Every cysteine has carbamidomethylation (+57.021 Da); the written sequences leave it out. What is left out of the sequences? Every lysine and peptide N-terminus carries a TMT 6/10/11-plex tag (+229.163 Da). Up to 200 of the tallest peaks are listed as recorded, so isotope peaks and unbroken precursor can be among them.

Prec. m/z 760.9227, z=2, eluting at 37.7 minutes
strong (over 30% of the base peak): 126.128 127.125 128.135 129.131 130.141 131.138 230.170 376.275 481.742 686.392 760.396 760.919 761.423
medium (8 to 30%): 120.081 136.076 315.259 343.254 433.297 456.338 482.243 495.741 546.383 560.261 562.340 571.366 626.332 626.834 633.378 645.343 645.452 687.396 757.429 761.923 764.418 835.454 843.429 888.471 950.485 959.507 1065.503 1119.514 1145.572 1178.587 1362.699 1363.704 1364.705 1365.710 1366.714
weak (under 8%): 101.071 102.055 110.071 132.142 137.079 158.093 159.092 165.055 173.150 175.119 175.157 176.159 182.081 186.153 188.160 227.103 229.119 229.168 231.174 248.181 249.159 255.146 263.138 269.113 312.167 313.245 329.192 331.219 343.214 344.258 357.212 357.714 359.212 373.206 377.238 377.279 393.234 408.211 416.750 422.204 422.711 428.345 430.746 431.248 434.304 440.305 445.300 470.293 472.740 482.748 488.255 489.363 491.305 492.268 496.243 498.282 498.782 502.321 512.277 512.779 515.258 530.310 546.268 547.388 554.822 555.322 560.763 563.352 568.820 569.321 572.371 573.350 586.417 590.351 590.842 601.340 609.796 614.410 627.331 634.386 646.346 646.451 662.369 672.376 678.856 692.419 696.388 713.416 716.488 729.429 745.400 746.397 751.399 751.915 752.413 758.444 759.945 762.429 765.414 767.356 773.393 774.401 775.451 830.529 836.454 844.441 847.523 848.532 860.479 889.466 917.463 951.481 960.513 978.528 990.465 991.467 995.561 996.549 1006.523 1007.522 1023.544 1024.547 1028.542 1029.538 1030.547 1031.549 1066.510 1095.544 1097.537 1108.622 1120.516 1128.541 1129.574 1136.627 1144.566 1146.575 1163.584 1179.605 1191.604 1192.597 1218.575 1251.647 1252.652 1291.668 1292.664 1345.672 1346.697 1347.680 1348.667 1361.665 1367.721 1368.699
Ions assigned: 376.275 y1 +K, 491.305 y2 +D, 562.340 y3 +A, 633.378 y4 +A, 764.418 y5 +M, 835.454 y6 +A, 950.485 y7 +D, 1065.503 y8 +D, 1178.587 y9 +L, 343.254 b1 +L, 456.338 b2 +L, 571.366 b3 +D, 686.392 b4 +D, 757.429 b5 +A, 888.471 b6 +M, 959.507 b7 +A, 1030.547 b8 +A, 1145.572 b9 +D, 315.259 a1, 428.345 a2, 860.479 a6, 751.915 parent-H2O^2, 760.919 parent^2, 230.170 intact tag, 126.128 reporter, 127.125 reporter, 128.135 reporter, 129.131 reporter, 130.141 reporter, 131.138 reporter, 132.142 reporter M+1, 231.174 intact tag M+1, 344.258 b1 M+1, 377.279 y1 M+1, 572.371 b3 M+1, 634.386 y4 M+1, 687.396 b4 M+1, 752.413 parent-H2O^2 M+1, 761.423 parent^2 M+1, 761.923 parent^2 M+2, 762.429 parent^2 M+3, 765.414 y5 M+1, 836.454 y6 M+1, 889.466 b6 M+1, 951.481 y7 M+1, 960.513 b7 M+1, 1031.549 b8 M+1, 1066.510 y8 M+1, 1146.575 b9 M+1
Sequence: LLDDAMAADK [99%]
Mods: only the fixed ones
Elemental formula: C60[13C]8H115N13[15N]2O21S
Monoisotopic mass: 1519.8322 Da
Precursor error: -0.9 ppm
Matched intensity: 59%
Bonds covered: 9 of 9
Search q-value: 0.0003
Protein: Glyoxalase domain-containing protein 4 (GLOD4, Q9HC38)
Protein positions: 289-298
Measured neutral mass: 1519.831 Da
Order not fixed by the main ion series: none

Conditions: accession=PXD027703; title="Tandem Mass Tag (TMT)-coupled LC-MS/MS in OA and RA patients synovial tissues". Species of origin: Homo sapiens. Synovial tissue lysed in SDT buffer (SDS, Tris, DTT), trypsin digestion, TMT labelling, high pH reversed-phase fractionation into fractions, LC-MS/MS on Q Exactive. The sample: run type: fraction series; material: synovial tissue; mixed groups: rheumatoid arthritis pools and osteoarthritis pools; extract: high pH reversed-phase peptide fraction. The digestion used trypsin. Tandem mass spectra were obtained on Q Exactive by means of HCD fragmentation.